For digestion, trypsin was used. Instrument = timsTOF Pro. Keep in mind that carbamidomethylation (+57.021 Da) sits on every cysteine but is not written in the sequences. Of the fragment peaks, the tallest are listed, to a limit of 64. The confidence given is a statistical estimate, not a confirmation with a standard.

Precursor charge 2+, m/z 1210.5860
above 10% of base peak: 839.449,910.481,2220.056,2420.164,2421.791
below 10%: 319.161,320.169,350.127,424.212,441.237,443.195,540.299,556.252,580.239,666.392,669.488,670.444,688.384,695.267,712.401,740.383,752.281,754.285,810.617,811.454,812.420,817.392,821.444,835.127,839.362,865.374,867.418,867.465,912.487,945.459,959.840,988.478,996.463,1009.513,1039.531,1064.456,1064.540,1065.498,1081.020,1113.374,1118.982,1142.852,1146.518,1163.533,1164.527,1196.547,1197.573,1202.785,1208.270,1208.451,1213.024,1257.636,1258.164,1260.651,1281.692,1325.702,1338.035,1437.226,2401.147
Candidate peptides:
- VTPEIEAVAEFAVAQLGDCTGDK (prob. 99%)
Chemical formula: C104H166N26O38S; Theoretical neutral mass: 2419.1577 Da; Precursor error: -0.1 ppm; Share of listed intensity explained: 61%; Backbone bonds with an ion: 13 of 22; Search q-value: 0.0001; Precursor neutral mass: 2419.157 Da; Order not fixed by the main ion series: V1-T2, P3-I5, E6-A7, F11-A12, A14-Q15, C19-T20, G21-K23
Peaks accounted for: y(3) = 319.161; y(5) = 580.239; y(6) = 695.267; y(7) = 752.281; y(8) = 865.374; y(10) = 1064.456; y(11) = 1163.533; y(21) = 2220.056; b(5) = 540.299; b(7) = 740.383; b(8) = 839.449; b(9) = 910.481; b(10) = 1039.531; b(12) = 1257.636; y(11)-NH3 = 1146.518; y(17)-H2O++ = 867.418; y(19)-H2O++ = 988.478; b(8)-H2O = 821.444; a(8) = 811.454; precursor = 2420.164; internal TPEI = 441.237; y(11) isotope = 1164.527